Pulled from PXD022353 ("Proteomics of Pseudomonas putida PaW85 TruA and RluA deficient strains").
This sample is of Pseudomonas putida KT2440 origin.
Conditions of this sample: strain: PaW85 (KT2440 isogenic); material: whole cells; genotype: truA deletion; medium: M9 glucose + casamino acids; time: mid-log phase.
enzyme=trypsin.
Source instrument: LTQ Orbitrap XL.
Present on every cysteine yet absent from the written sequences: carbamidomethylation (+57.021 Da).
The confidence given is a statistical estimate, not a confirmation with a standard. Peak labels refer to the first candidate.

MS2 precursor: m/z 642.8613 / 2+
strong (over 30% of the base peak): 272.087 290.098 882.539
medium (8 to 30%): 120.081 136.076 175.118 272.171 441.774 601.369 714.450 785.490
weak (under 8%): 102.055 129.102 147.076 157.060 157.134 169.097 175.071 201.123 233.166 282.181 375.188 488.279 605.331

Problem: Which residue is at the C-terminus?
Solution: Arginine [R].

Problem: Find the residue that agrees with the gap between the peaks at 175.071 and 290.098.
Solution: A difference of 115.027 is observed; it matches aspartate (D), residue mass 115.027.

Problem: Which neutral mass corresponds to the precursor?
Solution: 1283.708 Da, found by subtracting 1.00728 from the m/z and multiplying the difference by 2.

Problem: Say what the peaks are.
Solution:
y(1) 175.118
y(4) 488.279
y(5) 601.369
y(6) 714.450
y(7) 785.490
y(8) 882.539
y(8) 2+ 441.774
b(2) 175.071
b(3) 290.098
b(2)-H2O 157.060
b(3)-H2O 272.087
a(2) 147.076
int(PA) 169.097
int(LPA) 282.181
immonium E 102.055

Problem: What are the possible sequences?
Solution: SSDLPALIELAR (confidence 0.99)

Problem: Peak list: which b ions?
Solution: b2 and b3.